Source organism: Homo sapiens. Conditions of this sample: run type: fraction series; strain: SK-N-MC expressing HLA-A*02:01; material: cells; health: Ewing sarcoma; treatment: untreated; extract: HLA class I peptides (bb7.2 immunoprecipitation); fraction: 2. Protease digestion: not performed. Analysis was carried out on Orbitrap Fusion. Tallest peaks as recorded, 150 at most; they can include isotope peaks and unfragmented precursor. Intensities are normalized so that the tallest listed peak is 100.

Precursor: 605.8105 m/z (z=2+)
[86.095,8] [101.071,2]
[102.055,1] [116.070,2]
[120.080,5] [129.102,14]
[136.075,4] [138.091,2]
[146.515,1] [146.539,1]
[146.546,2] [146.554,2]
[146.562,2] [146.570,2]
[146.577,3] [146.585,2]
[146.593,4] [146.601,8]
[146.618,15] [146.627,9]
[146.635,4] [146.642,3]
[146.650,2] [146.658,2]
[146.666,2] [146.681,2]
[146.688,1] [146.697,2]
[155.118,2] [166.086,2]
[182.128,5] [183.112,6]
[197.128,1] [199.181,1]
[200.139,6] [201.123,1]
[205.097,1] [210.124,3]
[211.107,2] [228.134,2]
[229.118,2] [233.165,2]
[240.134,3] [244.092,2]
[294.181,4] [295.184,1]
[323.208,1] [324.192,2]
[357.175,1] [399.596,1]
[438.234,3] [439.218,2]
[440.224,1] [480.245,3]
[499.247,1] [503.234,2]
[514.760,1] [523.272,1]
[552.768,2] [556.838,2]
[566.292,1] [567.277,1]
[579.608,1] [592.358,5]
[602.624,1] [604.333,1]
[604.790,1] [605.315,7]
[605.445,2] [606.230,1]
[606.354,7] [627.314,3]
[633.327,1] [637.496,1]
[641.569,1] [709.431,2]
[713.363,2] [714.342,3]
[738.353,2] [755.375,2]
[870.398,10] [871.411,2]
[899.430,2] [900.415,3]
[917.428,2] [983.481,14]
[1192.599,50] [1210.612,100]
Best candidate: QVLDQFGEKF
Estimated probability: 99%
Alternatives: -
Formula: C56H83N13O17 | Share of listed intensity explained: 49% | Species: Homo sapiens | Stretches of unproven order: Q1-V2, G7-E8
Assigned peaks:
86.10: immonium L/I
101.07: a1
102.06: immonium E
120.08: immonium F
166.09: y1
200.14: a2
210.12: b2-H2O
211.11: b2-NH3
228.13: b2
294.18: y2
295.18: y2 isotope
323.21: b3-H2O
324.19: b3-NH3
357.18: internal-LDQ
438.23: b4-H2O
439.22: b4-NH3
440.22: b4-NH3 isotope
480.25: y4
514.76: b9-NH3²⁺
523.27: b9²⁺
566.29: b5-H2O
567.28: b5-NH3
627.31: y5
713.36: b6-H2O
714.34: b6-NH3
738.35: y6-NH3
755.38: y6
870.40: y7
899.43: b8-H2O
900.42: b8-NH3
917.43: b8
983.48: y8
1210.61: parent